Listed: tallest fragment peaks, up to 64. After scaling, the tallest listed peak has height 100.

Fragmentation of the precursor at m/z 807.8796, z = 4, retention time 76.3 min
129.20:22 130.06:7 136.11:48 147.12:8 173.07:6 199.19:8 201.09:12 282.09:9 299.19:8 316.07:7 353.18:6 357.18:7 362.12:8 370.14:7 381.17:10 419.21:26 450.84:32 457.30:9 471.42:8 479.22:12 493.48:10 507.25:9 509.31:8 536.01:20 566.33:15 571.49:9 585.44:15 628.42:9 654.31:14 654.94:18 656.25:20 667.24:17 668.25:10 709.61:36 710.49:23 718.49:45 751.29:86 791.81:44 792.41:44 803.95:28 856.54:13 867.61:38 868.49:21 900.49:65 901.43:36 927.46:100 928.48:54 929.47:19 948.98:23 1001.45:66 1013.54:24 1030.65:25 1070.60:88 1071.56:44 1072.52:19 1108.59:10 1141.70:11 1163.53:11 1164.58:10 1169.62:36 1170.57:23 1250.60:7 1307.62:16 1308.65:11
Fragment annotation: 147.12 is y1 +K, 362.12 is y4 +GGT, 419.21 is y5 +G, 566.33 is y6 +F, 927.46 is y9 +PYT, 867.61 is y16++, 948.98 is y17++ +Y, 1030.65 is y18++ +Y, 1108.59 is y20++ +GV, 201.09 is b2 +IS, 357.18 is b3 +R, 656.25 is b6 +VEA, 900.49 is b8 +ED, 450.84 is b8++, 1013.54 is b9 +L, 507.25 is b9++, 1070.60 is b10 +G, 536.01 is b10++, 1169.62 is b11 +V, 129.20 is y1-H2O, 173.07 is a2, 628.42 is a6, 585.44 is b5 or b11++, 667.24 is y7 or b12++, 136.11 is Imm-Y, 901.43 is b8 13C, 928.48 is y9 13C, 1071.56 is b10 13C, 1170.57 is b11 13C
Candidate: ISRVEAEDLGVYYCFQGSHFPYTFGGGTK
Estimated probability: 99%
PTMs: none
Calculated mass: 3227.5022 Da
Share of listed intensity explained: 56%
Taxon: Mus musculus
Precursor neutral mass: 3227.489 Da
Order not shown by the fragments: I1-S2, V4-A6, E7-D8, C14-F20, P21-T23, G26-T28

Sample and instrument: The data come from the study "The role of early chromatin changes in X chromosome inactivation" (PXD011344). Taxon: Mus musculus. Sample conditions: strain: TX1072 female embryonic stem cell line or derived clone; material: embryonic stem cell nuclear extract; extract: anti-FLAG immunoprecipitation, on-bead digest. Cleaved with trypsin. Instrument = Orbitrap Fusion; fragmentation = HCD. Expect fragment mass errors of up to 0.5 m/z.